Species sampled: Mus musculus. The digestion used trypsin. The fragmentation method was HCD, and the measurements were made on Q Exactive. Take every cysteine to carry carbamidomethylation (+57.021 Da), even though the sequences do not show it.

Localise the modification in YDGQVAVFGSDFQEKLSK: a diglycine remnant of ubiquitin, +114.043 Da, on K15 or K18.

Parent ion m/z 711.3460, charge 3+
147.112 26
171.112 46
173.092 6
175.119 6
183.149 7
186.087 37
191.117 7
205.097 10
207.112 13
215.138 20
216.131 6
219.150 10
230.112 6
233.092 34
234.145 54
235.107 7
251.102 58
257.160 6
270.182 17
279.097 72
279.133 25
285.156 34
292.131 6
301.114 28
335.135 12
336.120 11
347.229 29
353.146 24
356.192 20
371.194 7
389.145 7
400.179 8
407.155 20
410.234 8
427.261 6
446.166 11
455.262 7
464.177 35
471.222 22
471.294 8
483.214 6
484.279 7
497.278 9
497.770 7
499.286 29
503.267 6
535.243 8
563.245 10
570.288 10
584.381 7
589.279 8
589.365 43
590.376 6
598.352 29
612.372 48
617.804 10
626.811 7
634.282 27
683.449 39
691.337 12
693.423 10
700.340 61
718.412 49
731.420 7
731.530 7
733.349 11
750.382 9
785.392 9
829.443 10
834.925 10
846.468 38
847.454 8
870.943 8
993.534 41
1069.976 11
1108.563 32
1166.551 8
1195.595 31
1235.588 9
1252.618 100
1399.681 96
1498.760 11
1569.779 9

site: K15 | peptide: YDGQVAVFGSDFQEK[GG]LSK. K15 accounts for y1 at 147.112, y2 at 234.145 and y3 at 347.229, which K18 cannot do.

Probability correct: 99%
Assignments:
mz,ion
147.11,y1
171.11,internal-VA
186.09,internal-GQ
205.10,internal-FG
216.13,y2-H2O
234.15,y2
251.10,a2
270.18,internal-VAV
279.10,b2
285.16,internal-GQV
292.13,internal-FGS
301.11,internal-DGQ
336.12,b3
347.23,y3
356.19,internal-GQVA
400.18,internal-DGQV
407.16,internal-FGSD
446.17,b4-H2O
464.18,b4
563.25,b5
589.37,y4
617.80,y10-H2O 2+
626.81,y10 2+
634.28,b6
691.34,y11-H2O 2+
700.34,y11 2+
718.41,y5
733.35,b7
785.39,y13 2+
829.44,y6-NH3
834.93,y14 2+
846.47,y6
993.53,y7
1108.56,y8
1195.60,y9
1235.59,y10-NH3
1252.62,y10
1399.68,y11
1498.76,y12
1569.78,y13